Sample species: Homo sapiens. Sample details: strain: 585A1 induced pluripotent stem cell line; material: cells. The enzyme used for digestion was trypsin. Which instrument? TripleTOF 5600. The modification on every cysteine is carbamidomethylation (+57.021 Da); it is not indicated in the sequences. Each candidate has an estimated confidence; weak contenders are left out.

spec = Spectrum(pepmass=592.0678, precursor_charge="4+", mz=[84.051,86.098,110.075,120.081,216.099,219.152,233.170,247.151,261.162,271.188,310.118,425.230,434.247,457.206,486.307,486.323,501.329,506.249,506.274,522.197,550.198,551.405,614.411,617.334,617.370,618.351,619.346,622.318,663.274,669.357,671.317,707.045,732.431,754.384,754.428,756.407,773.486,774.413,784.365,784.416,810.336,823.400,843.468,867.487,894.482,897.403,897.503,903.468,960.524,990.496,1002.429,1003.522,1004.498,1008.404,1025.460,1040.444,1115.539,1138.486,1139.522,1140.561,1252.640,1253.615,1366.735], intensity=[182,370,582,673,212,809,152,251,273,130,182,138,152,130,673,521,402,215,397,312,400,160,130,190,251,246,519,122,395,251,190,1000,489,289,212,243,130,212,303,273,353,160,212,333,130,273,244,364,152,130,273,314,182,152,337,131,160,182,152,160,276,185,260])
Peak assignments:
* 486.307 = y4
* 617.334 = y5 +M
* 867.487 = y7 +LH
* 434.247 = y7 2+
* 774.413 = y12 2+
* 903.468 = y14 2+ +EE
* 1003.522 = y16 2+ +SI
* 707.045 = y17 3+ +L
* 219.152 = a2
* 86.098 = immonium L/I
* 120.081 = immonium F
First choice: VFLSIEEFRDYVLHMPTLR - fairly confident, 90%
PTMs: none
Monoisotopic mass: 2364.2300 Da
Mass error: +5.1 ppm
Source protein: LINE-1 type transposase domain-containing protein 1 (L1TD1, Q5T7N2)
Residues: 839-857
Protein's organism: Homo sapiens
Neutral mass: 2364.242 Da
Residues the ladder does not order: V1-F2, S4-I5, F8-V12, L13-H14, P16-R19